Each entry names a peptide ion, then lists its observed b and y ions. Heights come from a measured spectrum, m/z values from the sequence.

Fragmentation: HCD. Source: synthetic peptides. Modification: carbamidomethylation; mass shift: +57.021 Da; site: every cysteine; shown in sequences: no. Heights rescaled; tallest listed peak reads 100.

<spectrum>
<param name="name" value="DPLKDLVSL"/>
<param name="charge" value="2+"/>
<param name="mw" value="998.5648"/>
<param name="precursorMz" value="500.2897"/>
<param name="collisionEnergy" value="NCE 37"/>
<x>132.102 213.087 219.134 326.171 454.266 569.293 674.408 682.377 781.445</x>
<i>76 20 100 21 27 29 4 33 8</i>
<ann>"y1" "b2" "y2" "b3" "b4" "b5" "y6" "b6" "b7"</ann>
</spectrum>

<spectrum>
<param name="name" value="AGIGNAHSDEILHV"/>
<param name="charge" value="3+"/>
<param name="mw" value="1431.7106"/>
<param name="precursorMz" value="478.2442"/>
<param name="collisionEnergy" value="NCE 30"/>
<x>118.086 129.066 242.150 255.145 299.171 368.229 413.214 475.241 481.313 510.759 533.252 567.781 596.291 610.356 652.833 658.323 681.344 725.383 812.415 949.474 1020.511 1065.496 1191.575</x>
<i>1 11 2 47 1 8 1 15 3 8 1 8 100 3 17 1 36 3 13 7 2 1 1</i>
<ann>"y1" "b2" "b3" "y2" "b4" "y3" "b5" "y8++" "y4" "y9++" "b11++" "y10++" "y11++" "y5" "y12++" "b13++" "y13++" "y6" "y7" "y8" "y9" "b11" "y11"</ann>
</spectrum>

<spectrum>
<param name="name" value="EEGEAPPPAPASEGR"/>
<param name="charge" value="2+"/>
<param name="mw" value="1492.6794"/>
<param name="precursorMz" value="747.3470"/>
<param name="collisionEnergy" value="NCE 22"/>
<x>175.119 232.140 259.092 316.114 361.183 392.701 441.227 445.157 448.215 489.754 516.194 525.272 589.794 613.246 616.305 618.304 682.826 687.342 710.299 784.395 807.352 878.389 881.448 978.500 1046.479 1049.537 1178.580 1235.601 1262.554</x>
<i>1 1 2 2 1 1 1 6 1 100 32 10 1 6 10 3 1 1 1 3 1 5 16 85 1 10 1 1 1</i>
<ann>"y1" "y2" "b2" "b3" "y3" "y8++" "y9++" "b4" "y4" "y10++" "b5" "y11++" "y12++" "b6" "y6" "y13++" "y14++" "y7" "b7" "y8" "b8" "b9" "y9" "y10" "b11" "y11" "y12" "y13" "b13"</ann>
</spectrum>

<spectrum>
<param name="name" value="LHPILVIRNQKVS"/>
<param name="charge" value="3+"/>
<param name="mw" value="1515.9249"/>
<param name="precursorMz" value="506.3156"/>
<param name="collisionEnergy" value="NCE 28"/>
<x>106.050 205.118 251.150 333.213 461.272 461.287 472.288 528.830 528.837 574.371 575.315 585.372 592.867 633.898 656.914 731.416 844.500 943.568 1056.652 1056.668 1169.736</x>
<i>1 2 60 1 1 1 1 5 5 1 1 2 1 100 1 2 3 3 5 5 1</i>
<ann>"y1" "y2" "b2" "y3" "y4" "b4" "y8++" "y9++" "b9++" "b5" "y5" "y10++" "b10++" "y11++" "b11++" "y6" "y7" "y8" "y9" "b9" "y10"</ann>
</spectrum>